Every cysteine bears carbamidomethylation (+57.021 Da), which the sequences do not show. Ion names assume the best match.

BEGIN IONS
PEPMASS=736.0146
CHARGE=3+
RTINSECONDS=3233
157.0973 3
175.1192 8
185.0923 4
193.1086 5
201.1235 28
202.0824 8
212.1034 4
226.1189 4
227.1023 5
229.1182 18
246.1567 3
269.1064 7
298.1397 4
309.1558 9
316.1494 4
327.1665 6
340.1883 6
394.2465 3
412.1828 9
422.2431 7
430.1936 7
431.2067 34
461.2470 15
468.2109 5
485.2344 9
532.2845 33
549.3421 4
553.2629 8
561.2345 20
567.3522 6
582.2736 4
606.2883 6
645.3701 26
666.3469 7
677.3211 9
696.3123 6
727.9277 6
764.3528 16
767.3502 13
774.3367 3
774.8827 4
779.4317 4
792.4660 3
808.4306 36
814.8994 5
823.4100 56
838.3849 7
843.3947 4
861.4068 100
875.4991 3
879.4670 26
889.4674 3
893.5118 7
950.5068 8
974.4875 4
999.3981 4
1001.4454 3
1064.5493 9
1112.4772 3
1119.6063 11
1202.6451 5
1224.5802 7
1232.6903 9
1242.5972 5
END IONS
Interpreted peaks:
- 175.1192: y1
- 246.1567: y2
- 461.2470: y4
- 532.2845: y5
- 645.3701: y6
- 808.4306: y7
- 879.4670: y8
- 950.5068: y9
- 1064.5493: y10
- 1224.5802: y11
- 774.8827: y14(2+)
- 823.4100: y15(2+)
- 229.1182: b2
- 316.1494: b3
- 430.1936: b4
- 561.2345: b5
- 814.8994: y15-NH3(2+)
- 298.1397: b3-H2O
- 412.1828: b4-H2O
- 201.1235: a2
- 202.0824: int(SN)
- 212.1034: int(PN)
- 309.1558: int(PPN)
- 422.2431: int(PPNI)
- 582.2736: int(PPNIC)
- 696.3123: int(PPNICN)
Sequence: DLSNMPPNICNAAYLASQAR
Confidence in the match: 90%
Could also be: n/a
Monoisotopic mass: 2205.0307 Da | Bond coverage: 15 of 19 | Protein match: Probable cytosol aminopeptidase (pepA, Q7MZ27) | Residues: 189-208 | Taxon: Photorhabdus laumondii | Observed mass: 2205.022 Da | Order not fixed by the main ion series: D1-L2, P7-I9, S17-Q18
Likely interfering peptide: VTVGPLPQTPELIPSASEQSR (3+), giving b6 567.3522, y5 606.2883, y6 677.3211, y7 764.3528, b8 792.4660, y8 861.4068, b9 893.5118, y9 974.4875, b11 1119.6063, b12 1232.6903

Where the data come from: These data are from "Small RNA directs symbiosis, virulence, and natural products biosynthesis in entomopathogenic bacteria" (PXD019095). Biological source: Photorhabdus laumondii. Proteolysis was carried out with trypsin. These spectra were measured on Q Exactive.